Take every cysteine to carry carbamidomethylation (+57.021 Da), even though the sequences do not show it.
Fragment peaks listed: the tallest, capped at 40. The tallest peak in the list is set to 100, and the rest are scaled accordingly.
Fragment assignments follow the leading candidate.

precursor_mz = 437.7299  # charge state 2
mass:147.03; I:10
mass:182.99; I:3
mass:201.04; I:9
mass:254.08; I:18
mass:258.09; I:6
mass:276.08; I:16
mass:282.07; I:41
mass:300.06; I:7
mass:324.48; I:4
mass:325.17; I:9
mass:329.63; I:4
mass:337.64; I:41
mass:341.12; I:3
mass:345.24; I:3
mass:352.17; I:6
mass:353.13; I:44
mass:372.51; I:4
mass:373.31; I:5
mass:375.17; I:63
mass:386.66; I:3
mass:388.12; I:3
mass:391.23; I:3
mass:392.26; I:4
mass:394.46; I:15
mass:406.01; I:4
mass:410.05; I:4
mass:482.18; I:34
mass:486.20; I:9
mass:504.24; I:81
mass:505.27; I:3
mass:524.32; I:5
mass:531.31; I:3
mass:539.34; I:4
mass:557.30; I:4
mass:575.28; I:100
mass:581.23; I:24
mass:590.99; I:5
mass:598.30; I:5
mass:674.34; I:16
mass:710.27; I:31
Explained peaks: 147.03 (y1 +K), 276.08 (y2 +E), 375.17 (y3 +V), 504.24 (y4 +E), 575.28 (y5 +A), 674.34 (y6 +V), 337.64 (y6^2), 373.31 (y7^2 +A), 201.04 (b2 +EA), 300.06 (b3 +V), 258.09 (y2-18), 486.20 (y4-18), 557.30 (y5-18), 182.99 (b2-18), 282.07 (b3-18), 353.13 (b4-18), 482.18 (b5-18), 581.23 (b6-18), 710.27 (b7-18), 505.27 (y4 isotope)
Top hit: EAVAEVEK
Estimated confidence: 0.99
Lower-ranked matches: none close
Mods: none
Molecular formula: C37H63N9O15
Calculated mass: 873.4444 Da
Error: +1.0 ppm
Share of listed intensity explained: 83%
Bond coverage: 7 of 7
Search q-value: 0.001
From protein: methylmalonate-semialdehyde dehydrogenase (CoA acylating) (mmsA, Q601P8)
Species: Mesomycoplasma hyopneumoniae
Neutral mass: 873.445 Da

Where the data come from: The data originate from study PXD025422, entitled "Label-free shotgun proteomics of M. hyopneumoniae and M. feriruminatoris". Species listed for the study: Mesomycoplasma hyopneumoniae 232 and Mycoplasma feriruminatoris. Experimental condition: strain: 232; material: cells; medium: Hayflick medium without glucose with 0.5% sodium pyruvate; time: 48 h growth. The digest was prepared with trypsin. These are CID spectra acquired on LTQ Orbitrap Velos. Low-resolution MS/MS; allow 0.5 m/z on fragment masses.